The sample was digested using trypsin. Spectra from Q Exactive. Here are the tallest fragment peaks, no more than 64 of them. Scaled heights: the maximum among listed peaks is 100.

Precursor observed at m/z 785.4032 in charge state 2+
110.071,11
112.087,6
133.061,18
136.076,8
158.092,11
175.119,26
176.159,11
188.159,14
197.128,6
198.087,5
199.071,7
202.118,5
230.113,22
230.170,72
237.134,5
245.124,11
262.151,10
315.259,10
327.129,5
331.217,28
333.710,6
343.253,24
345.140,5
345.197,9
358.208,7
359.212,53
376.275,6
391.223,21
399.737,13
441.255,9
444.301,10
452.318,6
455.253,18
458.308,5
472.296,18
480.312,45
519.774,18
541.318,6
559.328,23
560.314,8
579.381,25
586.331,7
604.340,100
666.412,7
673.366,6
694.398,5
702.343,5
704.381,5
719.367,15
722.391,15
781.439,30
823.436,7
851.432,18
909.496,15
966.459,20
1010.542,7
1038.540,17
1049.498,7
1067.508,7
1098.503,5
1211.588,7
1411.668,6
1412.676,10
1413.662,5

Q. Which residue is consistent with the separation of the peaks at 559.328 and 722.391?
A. Gap of 163.063 observed, consistent with residue mass 163.063 for tyrosine (Y).

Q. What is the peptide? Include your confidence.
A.
  [TMT6plex]-EISYEN[Deamidated]TQISR (secure, 99%)

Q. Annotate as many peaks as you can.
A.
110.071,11 [?]
112.087,6 [imm(R-NH3)]
133.061,18 [?]
136.076,8 [imm(Y)]
158.092,11 [y1-NH3]
175.119,26 [y1]
176.159,11 [?]
188.159,14 [?]
197.128,6 [?]
198.087,5 [?]
199.071,7 [?]
202.118,5 [int TQ-CO]
230.113,22 [int TQ]
230.170,72 [cleaved tag]
237.134,5 [?]
245.124,11 [y2-NH3]
262.151,10 [y2]
315.259,10 [?]
327.129,5 [int N[Deamidated]TQ-H2O]
331.217,28 [a1]
333.710,6 [?]
343.253,24 [?]
345.140,5 [int N[Deamidated]TQ]
345.197,9 [?]
358.208,7 [y3-NH3]
359.212,53 [b1]
376.275,6 [?]
391.223,21 [?]
399.737,13 [?]
441.255,9 [?]
444.301,10 [a2]
452.318,6 [?]
455.253,18 [?]
458.308,5 [?]
472.296,18 [b2]
480.312,45 [?]
519.774,18 [?]
541.318,6 [b3-H2O]
559.328,23 [b3]
560.314,8 [?]
579.381,25 [?]
586.331,7 [y5-H2O]
604.340,100 [y5]
666.412,7 [?]
673.366,6 [?]
694.398,5 [a4]
702.343,5 [y6-NH3]
704.381,5 [b4-H2O]
719.367,15 [y6]
722.391,15 [b4]
781.439,30 [?]
823.436,7 [a5]
851.432,18 [b5]
909.496,15 [?]
966.459,20 [b6]
1010.542,7 [?]
1038.540,17 [?]
1049.498,7 [b7-H2O]
1067.508,7 [b7]
1098.503,5 [y9]
1211.588,7 [y10]
1411.668,6 [?]
1412.676,10 [?]
1413.662,5 [?]

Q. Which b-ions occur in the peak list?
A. b1, b2, b3, b4, b5, b6 and b7.